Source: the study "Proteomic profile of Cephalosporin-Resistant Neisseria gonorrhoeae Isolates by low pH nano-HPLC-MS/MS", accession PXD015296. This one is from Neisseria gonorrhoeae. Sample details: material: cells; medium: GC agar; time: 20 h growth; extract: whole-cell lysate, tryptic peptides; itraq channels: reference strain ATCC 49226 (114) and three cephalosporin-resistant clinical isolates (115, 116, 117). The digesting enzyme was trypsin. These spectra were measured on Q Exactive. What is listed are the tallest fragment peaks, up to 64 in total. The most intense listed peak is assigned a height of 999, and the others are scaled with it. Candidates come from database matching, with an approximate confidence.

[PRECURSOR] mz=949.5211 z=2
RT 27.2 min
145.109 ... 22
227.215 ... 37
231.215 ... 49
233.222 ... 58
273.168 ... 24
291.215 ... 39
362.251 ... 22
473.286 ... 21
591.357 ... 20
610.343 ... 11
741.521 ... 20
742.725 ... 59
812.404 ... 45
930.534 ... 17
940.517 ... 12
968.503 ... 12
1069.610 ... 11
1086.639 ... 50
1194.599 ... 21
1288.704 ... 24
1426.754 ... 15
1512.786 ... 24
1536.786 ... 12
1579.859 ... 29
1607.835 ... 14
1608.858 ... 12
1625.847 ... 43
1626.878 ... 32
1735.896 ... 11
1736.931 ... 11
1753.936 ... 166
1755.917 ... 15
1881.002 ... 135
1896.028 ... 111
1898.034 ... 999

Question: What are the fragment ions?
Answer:
| m/z | ion |
|---|---|
| 291.22 | y1 |
| 362.25 | y2 |
| 591.36 | y4 |
| 930.53 | y7 |
| 1086.64 | y8 |
| 1288.70 | y10 |
| 1512.79 | y12 |
| 273.17 | b1 |
| 473.29 | b3 |
| 610.34 | b4 |
| 812.40 | b6 |
| 968.50 | b7 |
| 1194.60 | b9 |
| 1536.79 | b12 |
| 1607.84 | b13 |
| 1069.61 | y8-NH3 |
| 1608.86 | y13-NH3 |
| 940.52 | parent-H2O^2+ |
| 1898.03 | parent |
| 145.11 | cleaved tag |

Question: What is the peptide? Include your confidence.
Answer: [iTRAQ4plex]-QLSHSDRPELTQAK[iTRAQ4plex]
Confidence in the match: very high

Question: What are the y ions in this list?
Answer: y1, y2, y4, y7, y8, y10 and y12.

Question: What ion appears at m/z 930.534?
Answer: At m/z 930.534 the ion is y7, which denotes the last 7 residues (PELTQAK), charge 1+.

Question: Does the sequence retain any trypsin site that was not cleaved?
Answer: No site was missed.

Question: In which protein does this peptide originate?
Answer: EtfA protein (etfA, A0AB74EAS9), residues 181 to 194.